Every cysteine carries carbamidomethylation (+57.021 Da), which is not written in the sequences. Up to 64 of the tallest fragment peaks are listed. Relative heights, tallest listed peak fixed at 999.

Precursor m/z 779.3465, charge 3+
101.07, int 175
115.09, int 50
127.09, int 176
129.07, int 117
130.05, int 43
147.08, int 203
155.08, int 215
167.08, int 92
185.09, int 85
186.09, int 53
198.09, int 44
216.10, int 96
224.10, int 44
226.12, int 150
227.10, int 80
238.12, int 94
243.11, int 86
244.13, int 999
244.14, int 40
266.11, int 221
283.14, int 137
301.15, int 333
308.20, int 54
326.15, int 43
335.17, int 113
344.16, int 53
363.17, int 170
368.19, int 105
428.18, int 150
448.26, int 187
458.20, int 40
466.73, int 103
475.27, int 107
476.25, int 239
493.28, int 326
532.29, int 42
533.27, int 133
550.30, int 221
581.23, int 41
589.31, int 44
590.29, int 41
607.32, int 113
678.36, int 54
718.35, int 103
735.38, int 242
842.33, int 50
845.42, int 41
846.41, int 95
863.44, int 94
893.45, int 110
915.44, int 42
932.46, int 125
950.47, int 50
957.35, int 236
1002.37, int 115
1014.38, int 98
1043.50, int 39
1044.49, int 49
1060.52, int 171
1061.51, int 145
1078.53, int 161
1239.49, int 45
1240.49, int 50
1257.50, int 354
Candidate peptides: {"QGPPLGGQQSQPSAGDGNQDDGPQ picked at isotope +1": "very likely, 90%"}
Theoretical neutral mass: 2334.0109 Da | Intensity explained: 82% | Backbone bonds with an ion: 13 of 23
Fragment assignments:
101.07, int 175 <a1>
115.09, int 50 <?>
127.09, int 176 <int GP-28>
129.07, int 117 <y1-18>
130.05, int 43 <y1-17>
147.08, int 203 <y1>
155.08, int 215 <int GP>
167.08, int 92 <int PS-18>
185.09, int 85 <int PS>
186.09, int 53 <b2>
198.09, int 44 <int QS-18>
216.10, int 96 <int QS>
224.10, int 44 <?>
226.12, int 150 <y2-18>
227.10, int 80 <y2-17>
238.12, int 94 <?>
243.11, int 86 <int NQ>
244.13, int 999 <y2>
244.14, int 40 <?>
266.11, int 221 <b3-17>
283.14, int 137 <b3>
301.15, int 333 <y3>
308.20, int 54 <int PPL>
326.15, int 43 <int QQS-18>
335.17, int 113 <?>
344.16, int 53 <int QQS>
363.17, int 170 <b4-17>
368.19, int 105 <?>
428.18, int 150 <int PSAGD>
448.26, int 187 <?>
458.20, int 40 <?>
466.73, int 103 <?>
475.27, int 107 <b5-18>
476.25, int 239 <b5-17>
493.28, int 326 <b5>
532.29, int 42 <b6-18>
533.27, int 133 <b6-17>
550.30, int 221 <b6>
581.23, int 41 <?>
589.31, int 44 <b7-18>
590.29, int 41 <b7-17>
607.32, int 113 <b7>
678.36, int 54 <?>
718.35, int 103 <b8-17>
735.38, int 242 <b8>
842.33, int 50 <?>
845.42, int 41 <b9-18>
846.41, int 95 <b9-17>
863.44, int 94 <b9>
893.45, int 110 <?>
915.44, int 42 <?>
932.46, int 125 <b10-18>
950.47, int 50 <b10>
957.35, int 236 <?>
1002.37, int 115 <y10>
1014.38, int 98 <?>
1043.50, int 39 <?>
1044.49, int 49 <?>
1060.52, int 171 <b11-18>
1061.51, int 145 <b11-17>
1078.53, int 161 <b11>
1239.49, int 45 <y13-18>
1240.49, int 50 <y13-18 iso1>
1257.50, int 354 <y13>

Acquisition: The specimen is from Homo sapiens. Experimental condition: material: stimulated saliva; extract: LysC and trypsin digest; method: nano-LC C18 reversed phase, Q Exactive HF, top12 DDA HCD. Frag. method: HCD.